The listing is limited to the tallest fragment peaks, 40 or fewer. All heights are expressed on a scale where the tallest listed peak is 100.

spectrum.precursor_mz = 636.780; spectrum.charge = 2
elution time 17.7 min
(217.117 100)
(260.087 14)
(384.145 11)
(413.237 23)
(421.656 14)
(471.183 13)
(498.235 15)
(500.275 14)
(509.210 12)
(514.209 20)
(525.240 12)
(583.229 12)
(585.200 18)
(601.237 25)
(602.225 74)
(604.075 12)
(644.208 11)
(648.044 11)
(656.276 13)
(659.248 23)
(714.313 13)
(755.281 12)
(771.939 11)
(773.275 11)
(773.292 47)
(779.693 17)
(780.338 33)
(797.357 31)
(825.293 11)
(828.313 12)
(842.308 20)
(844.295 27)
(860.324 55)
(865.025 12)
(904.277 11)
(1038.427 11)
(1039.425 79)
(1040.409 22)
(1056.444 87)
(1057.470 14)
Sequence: SGDPNMGNSPVPT - very high, 99%
Mods: none
Share of listed intensity explained: 65%
Backbone bonds with an ion: 7 of 12
Stretches of unproven order: S1-D3, P4-N5, P10-V11, P12-T13
Fragment ions: 217.12 [y2], 260.09 [b3], 413.24 [y4], 471.18 [b5], 500.28 [y5], 514.21 [int. PNMGN], 585.20 [b6-NH3], 601.24 [int. PNMGNS], 602.23 [b6], 659.25 [b7], 755.28 [b8-H2O], 773.29 [b8], 842.31 [b9-H2O], 860.32 [b9], 1038.43 [b11-H2O], 1039.43 [b11-NH3], 1056.44 [b11]

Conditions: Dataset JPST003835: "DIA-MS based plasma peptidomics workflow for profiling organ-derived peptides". This one is from Mus musculus. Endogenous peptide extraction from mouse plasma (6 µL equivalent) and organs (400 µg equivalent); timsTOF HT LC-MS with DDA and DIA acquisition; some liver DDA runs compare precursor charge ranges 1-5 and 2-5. The sample: material: pancreas; extract: endogenous peptide extract. No protease digestion was performed before the peptides were measured. Instrument: timsTOF HT.